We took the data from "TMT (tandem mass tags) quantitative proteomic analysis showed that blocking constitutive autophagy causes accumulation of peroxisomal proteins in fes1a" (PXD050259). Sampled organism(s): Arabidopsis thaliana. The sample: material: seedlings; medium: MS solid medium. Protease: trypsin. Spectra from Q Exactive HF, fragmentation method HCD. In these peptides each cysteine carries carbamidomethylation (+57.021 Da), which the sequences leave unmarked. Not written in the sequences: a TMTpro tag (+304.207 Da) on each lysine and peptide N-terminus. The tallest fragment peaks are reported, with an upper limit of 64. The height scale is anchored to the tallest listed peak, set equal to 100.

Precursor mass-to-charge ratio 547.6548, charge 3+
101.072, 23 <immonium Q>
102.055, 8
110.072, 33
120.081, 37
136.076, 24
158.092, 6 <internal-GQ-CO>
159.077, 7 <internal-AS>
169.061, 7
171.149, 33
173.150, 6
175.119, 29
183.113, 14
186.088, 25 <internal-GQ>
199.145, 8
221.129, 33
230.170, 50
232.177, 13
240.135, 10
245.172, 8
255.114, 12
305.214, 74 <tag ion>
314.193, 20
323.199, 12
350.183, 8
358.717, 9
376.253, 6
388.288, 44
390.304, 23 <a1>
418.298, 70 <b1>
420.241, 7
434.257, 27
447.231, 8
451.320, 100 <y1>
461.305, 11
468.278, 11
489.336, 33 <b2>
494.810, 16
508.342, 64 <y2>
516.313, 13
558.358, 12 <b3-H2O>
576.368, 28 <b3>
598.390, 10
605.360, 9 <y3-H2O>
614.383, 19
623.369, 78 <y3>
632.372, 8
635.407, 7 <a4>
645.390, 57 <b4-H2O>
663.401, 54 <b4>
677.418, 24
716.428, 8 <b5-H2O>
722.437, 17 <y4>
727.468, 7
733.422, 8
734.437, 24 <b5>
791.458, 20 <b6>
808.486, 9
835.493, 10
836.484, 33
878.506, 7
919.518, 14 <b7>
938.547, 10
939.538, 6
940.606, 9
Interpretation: LASSAGQVDGK (firm, 99%)
Modifications: only the fixed ones | Formula: C58[13C]14H123N15[15N]4O23 | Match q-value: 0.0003 | Measured neutral mass: 1639.943 Da